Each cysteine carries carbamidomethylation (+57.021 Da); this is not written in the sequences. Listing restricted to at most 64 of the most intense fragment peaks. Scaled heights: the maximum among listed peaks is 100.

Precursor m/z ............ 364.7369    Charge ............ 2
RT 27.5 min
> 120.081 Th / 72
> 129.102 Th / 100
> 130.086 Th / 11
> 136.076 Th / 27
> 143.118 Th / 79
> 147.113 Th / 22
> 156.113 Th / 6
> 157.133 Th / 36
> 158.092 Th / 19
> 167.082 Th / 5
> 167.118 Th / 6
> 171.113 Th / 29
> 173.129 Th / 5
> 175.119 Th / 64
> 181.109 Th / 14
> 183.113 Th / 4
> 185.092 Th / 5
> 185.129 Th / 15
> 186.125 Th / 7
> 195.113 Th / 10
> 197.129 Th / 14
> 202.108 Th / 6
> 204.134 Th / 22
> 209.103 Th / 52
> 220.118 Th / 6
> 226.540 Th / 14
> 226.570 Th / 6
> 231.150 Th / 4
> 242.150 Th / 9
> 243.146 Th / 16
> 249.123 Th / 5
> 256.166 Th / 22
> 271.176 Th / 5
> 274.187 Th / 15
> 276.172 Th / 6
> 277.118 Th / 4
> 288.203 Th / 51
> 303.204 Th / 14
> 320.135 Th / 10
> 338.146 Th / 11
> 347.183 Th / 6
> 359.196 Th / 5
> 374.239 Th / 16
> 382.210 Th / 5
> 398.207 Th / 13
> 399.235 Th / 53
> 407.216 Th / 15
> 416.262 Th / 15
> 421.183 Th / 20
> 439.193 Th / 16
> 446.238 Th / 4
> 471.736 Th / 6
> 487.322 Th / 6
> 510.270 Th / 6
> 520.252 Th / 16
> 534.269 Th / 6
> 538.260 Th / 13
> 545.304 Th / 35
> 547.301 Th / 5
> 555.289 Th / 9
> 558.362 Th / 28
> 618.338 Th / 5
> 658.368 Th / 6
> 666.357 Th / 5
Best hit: AVAIAVGK
Certainty: 0.99
Modified residues: none
Precursor mass error: +0.0 ppm
Matched intensity: 32%
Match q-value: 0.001
Protein match: Iron only hydrogenase large subunit (Ferpe_0857, H9UBS8)
Organism: Fervidobacterium pennivorans
Observed mass: 727.459 Da
Order not fixed by the main ion series: A1-V2
Peak identities: 147.113 [y1], 204.134 [y2], 303.204 [y3], 374.239 [y4], 487.322 [y5], 558.362 [y6], 171.113 [b2], 242.150 [b3], 129.102 [y1-H2O], 130.086 [y1-NH3], 186.125 [y2-H2O], 143.118 [a2], 256.166 [int(AIA)]

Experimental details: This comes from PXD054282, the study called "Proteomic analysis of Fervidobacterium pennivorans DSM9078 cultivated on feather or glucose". Origin (species): Fervidobacterium pennivorans DSM 9078. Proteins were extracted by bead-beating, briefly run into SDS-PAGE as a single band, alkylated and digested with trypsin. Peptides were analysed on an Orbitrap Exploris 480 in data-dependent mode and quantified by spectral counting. Conditions of this sample: strain: DSM 9078; genome: CP003260. The digesting enzyme was trypsin. Tandem mass spectra were obtained on Orbitrap Exploris 480.